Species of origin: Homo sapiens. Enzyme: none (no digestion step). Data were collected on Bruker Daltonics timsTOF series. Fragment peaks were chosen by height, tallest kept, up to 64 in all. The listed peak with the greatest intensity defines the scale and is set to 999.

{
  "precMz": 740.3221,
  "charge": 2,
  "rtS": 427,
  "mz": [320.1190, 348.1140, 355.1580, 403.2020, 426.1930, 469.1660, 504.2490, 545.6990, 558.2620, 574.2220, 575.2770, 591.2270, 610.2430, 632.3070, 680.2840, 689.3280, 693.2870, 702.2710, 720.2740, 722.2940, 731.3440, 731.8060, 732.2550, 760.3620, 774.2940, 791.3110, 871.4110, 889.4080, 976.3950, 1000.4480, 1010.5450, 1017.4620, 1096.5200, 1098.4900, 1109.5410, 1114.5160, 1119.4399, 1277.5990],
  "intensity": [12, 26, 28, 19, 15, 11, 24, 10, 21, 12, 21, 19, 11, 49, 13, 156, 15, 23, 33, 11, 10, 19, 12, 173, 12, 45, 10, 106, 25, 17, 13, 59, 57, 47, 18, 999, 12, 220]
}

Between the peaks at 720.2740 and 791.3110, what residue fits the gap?
Spacing 71.0370 -> alanine (A), residue mass 71.0371.

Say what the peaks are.
403.2020 = y4 | 504.2490 = y5 +T | 632.3070 = y7 +GA | 689.3280 = y8 +G | 760.3620 = y9 +A | 889.4080 = y10 +E | 1017.4620 = y11 +Q | 1114.5160 = y12 +P | 720.2740 = b6 | 791.3110 = b7 +A | 976.3950 = b10 +GGA | 558.2620 = y6-NH3 | 1000.4480 = y11-NH3 | 348.1140 = b3-H2O | 702.2710 = b6-H2O | 774.2940 = b7-NH3 | 731.8060 = p-NH3^2 | 355.1580 = internal PQE | 426.1930 = internal PQEA

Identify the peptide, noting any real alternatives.
DSYPQEAGGATGGNR, confident

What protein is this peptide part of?
Nipped-B-like protein (NIPBL, Q6KC79), residues 508 to 522.